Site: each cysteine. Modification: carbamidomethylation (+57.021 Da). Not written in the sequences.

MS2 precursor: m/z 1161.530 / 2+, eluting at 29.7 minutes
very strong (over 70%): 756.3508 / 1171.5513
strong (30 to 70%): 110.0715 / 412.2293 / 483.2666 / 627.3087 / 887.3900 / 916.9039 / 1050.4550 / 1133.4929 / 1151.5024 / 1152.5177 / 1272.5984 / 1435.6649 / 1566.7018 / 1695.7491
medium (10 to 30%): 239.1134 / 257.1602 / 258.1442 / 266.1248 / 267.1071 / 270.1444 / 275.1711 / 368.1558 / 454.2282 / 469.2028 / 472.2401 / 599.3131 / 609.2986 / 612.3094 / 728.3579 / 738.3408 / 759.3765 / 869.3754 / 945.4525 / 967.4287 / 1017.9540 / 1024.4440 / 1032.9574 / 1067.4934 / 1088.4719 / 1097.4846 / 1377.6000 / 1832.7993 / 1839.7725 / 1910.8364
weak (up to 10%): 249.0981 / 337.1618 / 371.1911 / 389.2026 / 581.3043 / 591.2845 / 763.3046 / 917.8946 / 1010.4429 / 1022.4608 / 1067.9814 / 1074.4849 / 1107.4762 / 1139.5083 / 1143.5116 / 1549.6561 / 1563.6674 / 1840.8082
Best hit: STVTTHEMYTPEWFEAHQK
Probability correct: 0.99
Modifications: none
Share of listed intensity explained: 90%
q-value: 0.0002
Protein match: Alveolin domain containing intermediate filament IMC1 (BN1205_024030, A0A0F7V263)
Annotation: 275.17 is y2 | 412.23 is y3 | 483.27 is y4 | 612.31 is y5 | 759.38 is y6 | 945.45 is y7 | 1171.55 is y9 | 1272.60 is y10 | 1435.66 is y11 | 1566.70 is y12 | 1695.75 is y13 | 1832.80 is y14 | 916.90 is y14(2+) | 967.43 is y15(2+) | 1017.95 is y16(2+) | 1067.49 is y17(2+) | 389.20 is b4 | 627.31 is b6 | 756.35 is b7 | 887.39 is b8 | 1050.46 is b9 | 1151.50 is b10 | 1377.60 is b12 | 1563.67 is b13 | 1839.77 is b15 | 1910.84 is b16 | 1024.44 is b17(2+) | 1088.47 is b18(2+) | 257.16 is y2-H2O | 258.14 is y2-NH3 | 270.14 is b3-H2O | 371.19 is b4-H2O | 472.24 is b5-H2O | 609.30 is b6-H2O | 738.34 is b7-H2O | 869.38 is b8-H2O | 1133.49 is b10-H2O | 599.31 is a6 | 728.36 is a7 | 1022.46 is a9 | 1152.52 is precursor-H2O(2+) | 239.11 is int. TH | 249.10 is int. HE-H2O | 266.12 is int. HQ | 267.11 is int. HE | 337.16 is int. AHQ | 368.16 is int. THE | 469.20 is int. TTHE | 110.07 is immonium H

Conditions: The material is from Toxoplasma gondii RH. Recorded for this sample: strain: RH Δku80 TATi; material: tachyzoites; treatment: biotin; dose: 150 µM; time: 24 h; medium: ED1 medium in human foreskin fibroblasts; extract: streptavidin pulldown. Digestion enzyme: trypsin. Instrument = Q Exactive.